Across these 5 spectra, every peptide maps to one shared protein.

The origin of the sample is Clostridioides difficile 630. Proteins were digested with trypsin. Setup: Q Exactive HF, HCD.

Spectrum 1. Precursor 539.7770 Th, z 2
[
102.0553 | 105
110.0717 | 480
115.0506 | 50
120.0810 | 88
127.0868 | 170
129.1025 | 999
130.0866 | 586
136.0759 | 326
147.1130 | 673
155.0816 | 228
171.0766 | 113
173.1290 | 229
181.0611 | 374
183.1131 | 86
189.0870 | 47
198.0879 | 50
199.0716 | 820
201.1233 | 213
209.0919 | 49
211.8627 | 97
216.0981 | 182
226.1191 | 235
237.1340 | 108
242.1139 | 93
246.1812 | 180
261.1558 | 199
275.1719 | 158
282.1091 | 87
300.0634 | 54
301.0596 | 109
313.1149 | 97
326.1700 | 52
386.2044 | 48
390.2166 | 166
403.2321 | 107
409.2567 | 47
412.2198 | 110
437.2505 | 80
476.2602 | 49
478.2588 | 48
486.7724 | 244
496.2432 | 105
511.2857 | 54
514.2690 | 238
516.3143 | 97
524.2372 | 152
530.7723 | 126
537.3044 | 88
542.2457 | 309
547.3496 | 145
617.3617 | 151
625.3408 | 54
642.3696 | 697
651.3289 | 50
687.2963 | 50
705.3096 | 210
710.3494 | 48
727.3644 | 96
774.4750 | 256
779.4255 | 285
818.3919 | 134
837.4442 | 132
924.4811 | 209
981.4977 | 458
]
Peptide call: PGSGYTLQGAK 99%
Interpreted peaks: 127.0868 a2 | 129.1025 y1-H2O | 130.0866 y1-NH3 | 136.0759 imm. Y | 147.1130 y1 | 155.0816 b2 | 201.1233 y2-NH3 | 242.1139 b3 | 275.1719 y3 | 386.2044 y4-NH3 | 403.2321 y4 | 516.3143 y5 | 530.7723 prec-H2O²⁺ | 617.3617 y6 | 837.4442 y8 | 924.4811 y9 | 981.4977 y10

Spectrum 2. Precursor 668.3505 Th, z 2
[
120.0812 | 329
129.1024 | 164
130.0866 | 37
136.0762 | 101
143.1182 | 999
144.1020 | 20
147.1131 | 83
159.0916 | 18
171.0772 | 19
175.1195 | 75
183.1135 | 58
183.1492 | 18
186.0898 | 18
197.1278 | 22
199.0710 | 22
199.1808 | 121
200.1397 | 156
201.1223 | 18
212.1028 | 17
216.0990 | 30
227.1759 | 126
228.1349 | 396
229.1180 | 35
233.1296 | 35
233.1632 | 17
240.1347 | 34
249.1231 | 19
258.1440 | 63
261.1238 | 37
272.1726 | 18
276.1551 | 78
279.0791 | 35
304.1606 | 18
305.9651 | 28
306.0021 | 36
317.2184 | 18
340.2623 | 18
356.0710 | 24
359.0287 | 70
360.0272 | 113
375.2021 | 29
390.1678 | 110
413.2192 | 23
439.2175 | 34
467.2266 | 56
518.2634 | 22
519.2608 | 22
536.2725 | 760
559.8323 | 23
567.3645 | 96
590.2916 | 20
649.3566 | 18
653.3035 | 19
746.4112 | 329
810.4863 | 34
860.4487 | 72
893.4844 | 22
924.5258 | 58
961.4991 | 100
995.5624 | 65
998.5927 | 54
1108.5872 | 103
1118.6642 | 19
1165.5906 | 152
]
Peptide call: [Carbamidomethyl]-LGFTNPLPYEK 85%; alternatively something unlisted 15%
Interpreted peaks: 120.0812 imm. F | 129.1024 y1-H2O | 130.0866 y1-NH3 | 136.0762 imm. Y | 143.1182 a1 | 147.1131 y1 | 200.1397 a2 | 212.1028 internal NP | 216.0990 internal TN | 228.1349 b2 | 233.1296 internal PY-CO | 249.1231 internal FT | 258.1440 y2-H2O | 261.1238 internal PY | 276.1551 y2 | 375.2021 b3 | 390.1678 internal PYE | 439.2175 y3 | 518.2634 y4-H2O | 536.2725 y4 | 590.2916 b5 | 649.3566 y5 | 746.4112 y6 | 860.4487 y7 | 961.4991 y8 | 1165.5906 y10

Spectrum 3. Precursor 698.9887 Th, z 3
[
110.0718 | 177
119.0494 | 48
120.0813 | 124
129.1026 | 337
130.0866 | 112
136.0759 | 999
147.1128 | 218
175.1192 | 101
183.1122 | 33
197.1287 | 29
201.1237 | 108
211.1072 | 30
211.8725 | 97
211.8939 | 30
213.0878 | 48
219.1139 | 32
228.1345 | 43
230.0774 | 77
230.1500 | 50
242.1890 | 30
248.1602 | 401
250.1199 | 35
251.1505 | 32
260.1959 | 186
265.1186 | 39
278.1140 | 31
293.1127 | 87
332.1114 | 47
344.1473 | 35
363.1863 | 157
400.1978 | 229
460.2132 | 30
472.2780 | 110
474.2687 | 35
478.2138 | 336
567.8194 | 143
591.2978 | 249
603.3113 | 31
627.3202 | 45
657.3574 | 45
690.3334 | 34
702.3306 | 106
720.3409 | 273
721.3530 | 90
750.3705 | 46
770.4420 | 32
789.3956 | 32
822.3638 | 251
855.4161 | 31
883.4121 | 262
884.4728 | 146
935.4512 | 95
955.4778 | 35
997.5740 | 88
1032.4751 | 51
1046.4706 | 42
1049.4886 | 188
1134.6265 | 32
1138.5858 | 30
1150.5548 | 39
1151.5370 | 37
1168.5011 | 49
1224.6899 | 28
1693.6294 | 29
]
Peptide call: KFSNETDLNYYEIN[Deamidated]DTK 99%
Interpreted peaks: 120.0813 imm. F | 129.1026 y1-H2O | 130.0866 y1-NH3 | 136.0759 imm. Y | 147.1128 y1 | 228.1345 internal LN | 230.1500 y2-H2O | 248.1602 y2 | 250.1199 internal NY-CO | 265.1186 internal YE-CO | 278.1140 internal NY | 293.1127 internal YE | 332.1114 internal N[Deamidated]DT | 344.1473 internal IN[Deamidated]D | 363.1863 y3 | 478.2138 y4 | 591.2978 y5 | 702.3306 y6-H2O | 720.3409 y6 | 822.3638 b7 | 883.4121 y7 | 935.4512 b8 | 1046.4706 y8 | 1049.4886 b9

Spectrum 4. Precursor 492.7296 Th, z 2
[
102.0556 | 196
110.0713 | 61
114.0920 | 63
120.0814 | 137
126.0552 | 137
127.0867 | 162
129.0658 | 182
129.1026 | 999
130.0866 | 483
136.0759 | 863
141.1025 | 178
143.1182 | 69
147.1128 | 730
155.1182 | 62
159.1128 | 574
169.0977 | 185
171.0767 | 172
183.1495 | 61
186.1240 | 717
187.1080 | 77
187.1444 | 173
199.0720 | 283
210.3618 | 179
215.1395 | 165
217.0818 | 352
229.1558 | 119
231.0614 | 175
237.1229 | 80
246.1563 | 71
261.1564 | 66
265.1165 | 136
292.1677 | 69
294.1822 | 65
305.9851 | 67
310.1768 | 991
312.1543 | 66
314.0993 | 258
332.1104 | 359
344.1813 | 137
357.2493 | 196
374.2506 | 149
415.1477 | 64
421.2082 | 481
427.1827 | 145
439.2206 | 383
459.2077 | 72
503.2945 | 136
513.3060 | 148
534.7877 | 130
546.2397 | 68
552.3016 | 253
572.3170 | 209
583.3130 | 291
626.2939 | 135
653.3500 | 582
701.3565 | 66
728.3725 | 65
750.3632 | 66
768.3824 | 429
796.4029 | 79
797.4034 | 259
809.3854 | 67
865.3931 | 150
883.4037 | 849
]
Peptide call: TN[Deamidated]DTIEYK 99%
Interpreted peaks: 102.0556 imm. E | 129.1026 y1-H2O | 130.0866 y1-NH3 | 136.0759 imm. Y | 147.1128 y1 | 187.1444 internal TI-CO | 199.0720 b2-H2O | 215.1395 internal TI | 217.0818 b2 | 231.0614 internal N[Deamidated]D | 292.1677 y2-H2O | 310.1768 y2 | 314.0993 b3-H2O | 332.1104 b3 | 344.1813 internal TIE | 415.1477 b4-H2O | 421.2082 y3-H2O | 439.2206 y3 | 459.2077 internal DTIE | 546.2397 b5 | 552.3016 y4 | 653.3500 y5 | 750.3632 y6-H2O | 768.3824 y6 | 865.3931 y7-H2O | 883.4037 y7

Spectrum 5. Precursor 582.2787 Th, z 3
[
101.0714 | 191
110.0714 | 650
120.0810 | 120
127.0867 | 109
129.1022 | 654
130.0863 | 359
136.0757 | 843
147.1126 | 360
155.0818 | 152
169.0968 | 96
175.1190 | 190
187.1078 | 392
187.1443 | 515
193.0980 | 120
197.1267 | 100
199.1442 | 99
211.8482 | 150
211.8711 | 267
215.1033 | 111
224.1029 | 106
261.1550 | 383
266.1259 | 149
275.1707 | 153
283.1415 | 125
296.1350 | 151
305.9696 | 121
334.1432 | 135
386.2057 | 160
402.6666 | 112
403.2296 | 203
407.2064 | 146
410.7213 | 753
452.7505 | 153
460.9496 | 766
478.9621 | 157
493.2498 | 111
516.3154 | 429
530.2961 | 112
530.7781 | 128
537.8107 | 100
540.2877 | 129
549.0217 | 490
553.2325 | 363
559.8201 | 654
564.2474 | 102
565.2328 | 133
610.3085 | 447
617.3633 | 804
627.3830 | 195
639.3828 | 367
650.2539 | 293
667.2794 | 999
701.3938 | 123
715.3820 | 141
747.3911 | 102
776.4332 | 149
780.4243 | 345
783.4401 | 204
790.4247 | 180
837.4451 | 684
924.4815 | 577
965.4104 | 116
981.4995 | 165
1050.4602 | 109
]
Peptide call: TGHQENPGSGYTLQGAK 99%
Interpreted peaks: 101.0714 imm. Q | 110.0714 imm. H | 127.0867 internal PG-CO | 129.1022 y1-H2O | 130.0863 y1-NH3 | 136.0757 imm. Y | 147.1126 y1 | 155.0818 internal PG | 266.1259 internal HQ | 275.1707 y3 | 296.1350 b3 | 334.1432 b6²⁺ | 386.2057 y4-NH3 | 402.6666 b8-NH3²⁺ | 403.2296 y4 | 516.3154 y5 | 530.7781 y11-H2O²⁺ | 553.2325 b5 | 617.3633 y6 | 650.2539 b6-NH3 | 667.2794 b6 | 780.4243 y7 | 837.4451 y8 | 924.4815 y9 | 965.4104 b10 | 981.4995 y10

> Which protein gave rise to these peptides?
Indolepyruvate oxidoreductase subunit IorA (iorA, Q181W5).

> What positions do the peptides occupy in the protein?
KFSNETDLNYYEINDTK (213-229), LGFTNPLPYEK (255-265), TNDTIEYK (322-329), TGHQENPGSGYTLQGAK (449-465), PGSGYTLQGAK (455-465).

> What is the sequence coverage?
That is 53 of 595 residues, so 9%.